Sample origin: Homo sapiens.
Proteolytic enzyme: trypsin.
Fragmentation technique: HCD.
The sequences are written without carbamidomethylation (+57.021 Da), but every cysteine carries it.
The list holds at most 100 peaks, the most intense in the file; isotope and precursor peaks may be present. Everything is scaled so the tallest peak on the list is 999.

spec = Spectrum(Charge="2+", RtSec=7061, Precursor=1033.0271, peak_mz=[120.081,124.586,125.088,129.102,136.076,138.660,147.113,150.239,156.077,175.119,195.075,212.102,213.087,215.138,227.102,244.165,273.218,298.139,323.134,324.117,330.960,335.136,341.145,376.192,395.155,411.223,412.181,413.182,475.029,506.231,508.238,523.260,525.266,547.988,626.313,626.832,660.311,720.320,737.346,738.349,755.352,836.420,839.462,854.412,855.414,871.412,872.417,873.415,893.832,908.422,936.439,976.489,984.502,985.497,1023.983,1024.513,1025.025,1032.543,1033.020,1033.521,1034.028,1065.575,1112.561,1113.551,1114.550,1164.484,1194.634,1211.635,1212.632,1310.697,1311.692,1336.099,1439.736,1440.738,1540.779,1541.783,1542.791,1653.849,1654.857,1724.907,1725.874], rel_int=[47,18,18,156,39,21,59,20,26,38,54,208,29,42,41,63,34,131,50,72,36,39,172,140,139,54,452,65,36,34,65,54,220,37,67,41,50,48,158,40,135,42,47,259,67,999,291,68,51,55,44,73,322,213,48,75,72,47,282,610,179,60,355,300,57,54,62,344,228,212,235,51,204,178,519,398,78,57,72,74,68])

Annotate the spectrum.
175.119 y1 +R; 376.192 y3 +SN; 523.260 y4 +F; 660.311 y5 +H; 871.412 y7 +PN; 984.502 y8 +L; 1112.561 y9 +Q; 1211.635 y10 +V; 1310.697 y11 +V; 1439.736 y12 +E; 1540.779 y13 +T; 1653.849 y14 +I; 1724.907 y15 +A; 212.102 b2 +NP; 341.145 b3 +E; 412.181 b4 +A; 525.266 b5 +I; 626.313 b6 +T; 755.352 b7 +E; 854.412 b8 +V; 1194.634 b11 +VQL; 506.231 y4-17; 195.075 b2-17; 323.134 b3-18; 324.117 b3-17; 395.155 b4-17; 508.238 b5-17; 737.346 b7-18; 836.420 b8-18; 1024.513 parent-17^2+; 1033.020 parent^2+; 215.138 internal-IT; 227.102 internal-PE; 298.139 internal-PEA; 411.223 internal-PEAI; 120.081 imm. F; 413.182 b4 isotope; 738.349 b7-18 isotope; 855.414 b8 isotope; 872.417 y7 isotope; 873.415 y7 2nd isotope; 1033.521 parent^2+ isotope; 1034.028 parent^2+ 2nd isotope; 1212.632 y10 isotope; 1311.692 y11 isotope; 1440.738 y12 isotope; 1541.783 y13 isotope; 1542.791 y13 2nd isotope; 1654.857 y14 isotope

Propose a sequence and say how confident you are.
NPEAITEVVQLPNHFSNR
Certainty: 99%
Other contenders: none close

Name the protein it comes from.
Stanniocalcin-1 (STC1, P52823), residues 141 to 158.

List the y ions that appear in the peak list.
y1, y3, y4, y5, y7, y8, y9, y10, y11, y12, y13, y14 and y15.